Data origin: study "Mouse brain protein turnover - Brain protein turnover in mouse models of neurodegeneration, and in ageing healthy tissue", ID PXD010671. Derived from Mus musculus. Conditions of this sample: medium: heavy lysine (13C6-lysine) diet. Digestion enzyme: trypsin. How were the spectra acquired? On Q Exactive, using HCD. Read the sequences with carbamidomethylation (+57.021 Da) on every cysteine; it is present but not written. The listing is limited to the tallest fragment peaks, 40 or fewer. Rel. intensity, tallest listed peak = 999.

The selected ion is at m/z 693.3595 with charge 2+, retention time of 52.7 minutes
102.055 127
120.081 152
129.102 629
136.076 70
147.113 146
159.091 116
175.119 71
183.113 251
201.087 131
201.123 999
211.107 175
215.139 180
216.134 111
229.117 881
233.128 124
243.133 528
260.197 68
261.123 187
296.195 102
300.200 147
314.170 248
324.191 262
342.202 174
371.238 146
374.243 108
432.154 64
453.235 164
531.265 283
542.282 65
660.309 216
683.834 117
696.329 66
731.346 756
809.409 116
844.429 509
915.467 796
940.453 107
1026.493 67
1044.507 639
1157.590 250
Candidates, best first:
- EVIEAIAECAFK(+6.02) (confidence 99%)
Mods: a heavy SILAC label on K12
Chemical formula: C55[13C]6H98N14O20S
Share of listed intensity explained: 77%
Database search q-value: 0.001
Observed mass: 1384.704 Da
Order taken from the database: E1-V2, F11-K12
Peak annotations:
201.123 → a(2)
229.117 → b(2)
915.467 → y(8)
731.346 → y(6)
1044.507 → y(9)
243.133 → int. IE
844.429 → y(7)
531.265 → y(4)
324.191 → b(3)-H2O
1157.590 → y(10)
314.170 → int. IEA
660.309 → y(5)
215.139 → int. IE-CO
211.107 → b(2)-H2O
342.202 → b(3)
453.235 → b(4)-H2O
120.081 → F immonium
300.200 → y(2)
371.238 → y(3)
201.087 → int. EA
102.055 → a(1)
1026.493 → y(9)-H2O
542.282 → b(5)
432.154 → int. AECA